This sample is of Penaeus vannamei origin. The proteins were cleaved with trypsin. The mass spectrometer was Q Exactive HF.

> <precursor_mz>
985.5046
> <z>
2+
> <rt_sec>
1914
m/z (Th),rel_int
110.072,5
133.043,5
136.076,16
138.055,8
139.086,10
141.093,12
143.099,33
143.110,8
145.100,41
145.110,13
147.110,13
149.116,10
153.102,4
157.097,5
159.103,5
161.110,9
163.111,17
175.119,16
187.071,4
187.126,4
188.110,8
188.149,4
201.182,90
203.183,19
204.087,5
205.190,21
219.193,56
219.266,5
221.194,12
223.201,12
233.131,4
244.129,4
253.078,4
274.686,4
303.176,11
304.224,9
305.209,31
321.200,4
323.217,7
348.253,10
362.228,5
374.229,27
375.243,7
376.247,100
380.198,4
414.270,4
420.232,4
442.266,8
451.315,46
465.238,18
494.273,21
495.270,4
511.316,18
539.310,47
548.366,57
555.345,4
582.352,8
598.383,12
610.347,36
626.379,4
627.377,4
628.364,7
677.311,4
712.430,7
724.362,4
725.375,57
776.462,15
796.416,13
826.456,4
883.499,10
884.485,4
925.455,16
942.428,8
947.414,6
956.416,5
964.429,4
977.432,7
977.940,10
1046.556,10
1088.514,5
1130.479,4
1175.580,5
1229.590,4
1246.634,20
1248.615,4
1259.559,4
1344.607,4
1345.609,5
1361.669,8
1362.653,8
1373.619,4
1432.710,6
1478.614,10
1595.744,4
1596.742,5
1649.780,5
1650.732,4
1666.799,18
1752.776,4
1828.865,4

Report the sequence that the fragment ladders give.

A precursor at m/z 985.5046 with charge 2+ means a neutral mass of 1968.995 Da.

The y-ion series, read from the C-terminus, with a start of 19.018 (water plus a proton):
y1 451.315: +432.297 = K(+304.21)
y2 598.383: +147.068 = F
y3 712.430: +114.047 = N
y5 883.499: +171.069 = tentatively G + N, order unknown
y6 1046.556: +163.057 = Y
y7 1175.580: +129.024 = E
y8 1246.634: +71.054 = A
Last y ion to MH+: 723.37 = a gap that this step does not resolve

b series read N-terminus first; origin at a proton (1.007):
b1 376.247: +375.240 = A with the terminal +304.21
b2 539.310: +163.063 = Y
b3 610.347: +71.037 = A

Given the precursor mass, the b ion at 610.347 and the y ion at 1246.634 break bonds that are 114.03 apart: N

From these steps alone: [iTRAQ8plex]-AYANAEY{171.069}NFK[iTRAQ8plex].

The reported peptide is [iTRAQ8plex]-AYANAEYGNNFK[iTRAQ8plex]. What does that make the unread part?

GN weighs 171.064, for the gap of 171.069.
Its calculated mass is 1969.015 Da, and the precursor gives 1968.995.

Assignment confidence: fairly confident, 90%
Matched peaks:
y1	451.315
y2	598.383
y3	712.430
y5	883.499
y6	1046.556
y7	1175.580
y8	1246.634
b1	376.247
b2	539.310
b3	610.347
y8-NH3	1229.590
a1	348.253
a2	511.316
a3	582.352
imm. Y	136.076
cleaved tag	305.209